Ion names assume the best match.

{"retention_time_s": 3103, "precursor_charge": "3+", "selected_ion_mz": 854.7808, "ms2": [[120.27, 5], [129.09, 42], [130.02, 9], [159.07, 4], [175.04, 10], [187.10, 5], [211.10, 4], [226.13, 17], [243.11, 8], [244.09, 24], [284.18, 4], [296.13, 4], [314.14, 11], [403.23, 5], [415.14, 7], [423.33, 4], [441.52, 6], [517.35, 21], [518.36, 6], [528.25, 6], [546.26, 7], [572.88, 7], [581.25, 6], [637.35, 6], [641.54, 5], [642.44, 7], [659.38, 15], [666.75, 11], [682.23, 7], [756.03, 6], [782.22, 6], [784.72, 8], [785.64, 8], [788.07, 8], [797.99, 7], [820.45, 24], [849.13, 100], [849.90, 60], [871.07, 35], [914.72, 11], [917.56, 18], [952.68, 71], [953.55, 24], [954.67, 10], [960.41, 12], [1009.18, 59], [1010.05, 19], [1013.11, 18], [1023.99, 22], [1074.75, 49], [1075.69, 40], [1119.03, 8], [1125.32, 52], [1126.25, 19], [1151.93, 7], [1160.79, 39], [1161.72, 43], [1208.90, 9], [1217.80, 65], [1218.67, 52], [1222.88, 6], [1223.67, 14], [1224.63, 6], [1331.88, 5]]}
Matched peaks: y1 175.04; y5 517.35; y15^2+ 820.45; y16^2+ 871.07; y16^3+ 581.25; y17^2+ 952.68; y18^2+ 1009.18; y19^2+ 1074.75; y20^2+ 1125.32; y21^2+ 1160.79; y22^2+ 1217.80; b2 243.11; b3 314.14; b4 415.14; b5 546.26; b6 659.38; b16^2+ 917.56; b18^2+ 1023.99; y22-H2O^2+ 1208.90; b2-NH3 226.13; b3-H2O 296.13; b5-H2O 528.25; imm F 120.27; y5 M+1 518.36
Proposed sequence: KNATMLYTASQAFLRHPDVAATR
Probability correct: 0.99
Modifications: none
Calculated monoisotopic mass: 2561.3173 Da
Share of listed intensity explained: 47%
Backbone bonds with an ion: 11 of 22
Source protein: Catenin alpha-2 (Ctnna2, Q61301)
Location: 215-237
Measured neutral mass: 2561.321 Da
Residues the ladder does not order: A9-H16, P17-D18, V19-T22

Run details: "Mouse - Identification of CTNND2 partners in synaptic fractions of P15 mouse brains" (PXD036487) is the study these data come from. Taxonomy: Mus musculus. Brain subcellular fractionation gave CHAPS-solubilised synaptic membranes; co-IP used anti-CTNND2 or IgG cross-linked to protein G magnetic beads; on-bead trypsin/LysC digestion; C18 StageTip desalting; LC-MS/MS on an Orbitrap Fusion. The protein sample was treated with trypsin for digestion. Recorded with HCD fragmentation (instrument: Orbitrap Fusion). MS2 resolution: low (0.5 m/z tolerance).